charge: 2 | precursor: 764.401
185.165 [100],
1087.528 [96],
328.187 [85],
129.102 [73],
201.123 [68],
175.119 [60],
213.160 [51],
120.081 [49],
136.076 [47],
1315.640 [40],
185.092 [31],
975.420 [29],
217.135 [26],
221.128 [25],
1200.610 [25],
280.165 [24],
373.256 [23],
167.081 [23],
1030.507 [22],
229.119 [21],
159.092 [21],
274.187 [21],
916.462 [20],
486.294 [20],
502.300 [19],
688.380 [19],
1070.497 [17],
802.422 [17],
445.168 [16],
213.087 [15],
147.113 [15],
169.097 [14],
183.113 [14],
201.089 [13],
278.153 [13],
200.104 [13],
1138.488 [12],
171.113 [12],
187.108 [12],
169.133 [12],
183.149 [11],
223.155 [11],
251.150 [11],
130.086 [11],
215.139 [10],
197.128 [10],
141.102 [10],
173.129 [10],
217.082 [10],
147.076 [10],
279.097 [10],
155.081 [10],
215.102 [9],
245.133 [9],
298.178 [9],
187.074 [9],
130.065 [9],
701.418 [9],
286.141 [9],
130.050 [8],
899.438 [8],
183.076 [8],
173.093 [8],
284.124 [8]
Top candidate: LVDIGNNNWEVVR
Posterior probability: 99%
Modifications: none
Molecular formula: C67H106N20O21
Bond coverage: 11 of 12
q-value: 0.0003
Measured neutral mass: 1526.787 Da
Residues whose order the peaks leave open: L1-V2
Ions assigned: imm. W 159.092; internal-IG 171.113; y1 175.119; a2 185.165; internal-VD-CO 187.108; internal-DI-CO 201.123; b2 213.160; internal-VD 215.102; internal-DI 229.119; y2 274.187; internal-DIG 286.141; b3 328.187; y3 373.256; y4 502.300; y5 688.380; y6 802.422; y7-NH3 899.438; y7 916.462; y8 1030.507; y9-NH3 1070.497; y9 1087.528; y10 1200.610; y11 1315.640

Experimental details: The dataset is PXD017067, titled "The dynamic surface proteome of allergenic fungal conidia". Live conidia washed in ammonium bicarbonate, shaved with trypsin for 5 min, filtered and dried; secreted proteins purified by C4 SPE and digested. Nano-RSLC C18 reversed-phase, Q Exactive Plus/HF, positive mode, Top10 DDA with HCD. The protease used was trypsin.